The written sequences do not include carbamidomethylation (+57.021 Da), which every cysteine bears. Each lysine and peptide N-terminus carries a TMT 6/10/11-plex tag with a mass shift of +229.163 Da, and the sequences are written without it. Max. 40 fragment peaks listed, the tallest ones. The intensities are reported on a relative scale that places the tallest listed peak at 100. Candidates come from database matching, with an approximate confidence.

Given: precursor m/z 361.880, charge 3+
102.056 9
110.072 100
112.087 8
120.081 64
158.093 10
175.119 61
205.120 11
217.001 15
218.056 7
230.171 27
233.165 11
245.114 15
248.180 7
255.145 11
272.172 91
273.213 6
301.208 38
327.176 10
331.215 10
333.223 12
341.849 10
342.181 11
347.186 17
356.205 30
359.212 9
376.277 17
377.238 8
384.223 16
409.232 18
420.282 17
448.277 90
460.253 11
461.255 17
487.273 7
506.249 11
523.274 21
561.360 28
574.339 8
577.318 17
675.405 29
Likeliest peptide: AFLNHPR
Estimated confidence: 99%
Competing matches: none
Modifications: only the fixed ones | Elemental formula: C47[13C]4H79N14[15N]O11 | Bonds covered: 6 of 6 | Residues the ladder does not order: none
Assignments:
110.072 immonium H
112.087 immonium R-NH3
120.081 immonium F
158.093 y1-NH3
175.119 y1
205.120 y3++
230.171 intact tag
255.145 y2-NH3
272.172 y2
273.213 a1
301.208 b1
356.205 precursor-NH3+++
409.232 y3
420.282 a2
448.277 b2
506.249 y4-NH3
523.274 y4
561.360 b3
675.405 b4

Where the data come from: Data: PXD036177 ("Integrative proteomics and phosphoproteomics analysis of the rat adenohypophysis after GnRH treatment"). The origin of the sample is Rattus norvegicus. The sample: material: adenohypophysis; multiplexed conditions: negative control and GnRH (gonadorelin) treated. The digesting enzyme was trypsin. Spectra were recorded on Q Exactive HF using HCD fragmentation.